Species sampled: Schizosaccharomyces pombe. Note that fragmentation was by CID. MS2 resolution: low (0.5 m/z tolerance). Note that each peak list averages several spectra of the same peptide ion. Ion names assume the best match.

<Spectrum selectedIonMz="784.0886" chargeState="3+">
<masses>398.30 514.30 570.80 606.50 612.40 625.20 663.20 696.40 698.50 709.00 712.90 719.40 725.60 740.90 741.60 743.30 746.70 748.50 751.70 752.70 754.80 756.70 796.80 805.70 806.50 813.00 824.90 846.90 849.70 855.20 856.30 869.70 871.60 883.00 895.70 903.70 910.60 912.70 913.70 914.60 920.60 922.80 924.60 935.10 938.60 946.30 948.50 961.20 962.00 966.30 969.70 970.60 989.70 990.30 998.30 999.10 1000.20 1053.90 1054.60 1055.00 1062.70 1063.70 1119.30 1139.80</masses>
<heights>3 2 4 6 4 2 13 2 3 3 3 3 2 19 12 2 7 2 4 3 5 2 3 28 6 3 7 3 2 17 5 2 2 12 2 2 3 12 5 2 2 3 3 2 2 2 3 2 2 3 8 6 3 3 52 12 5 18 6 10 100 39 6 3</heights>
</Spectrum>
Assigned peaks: 663.20 y(12)++; 805.70 y(15)++; 855.20 y(16)++; 912.70 y(17)++; 969.70 y(18)++; 998.30 y(19)++; 1062.70 y(20)++; 740.90 y(14)++ or b(14)++; 1053.90 y(20)-H2O++ or y(20)-NH3++
Suggested sequence: IIEGNDVEGVLAIRSPWPSAAR, 0.99
Modified residues: none
Protein: Probable acetyl-coenzyme A synthetase (SPCC191.02c, P78773)
Taxon: Schizosaccharomyces pombe
Order taken from the database: E8-V10, L11-R22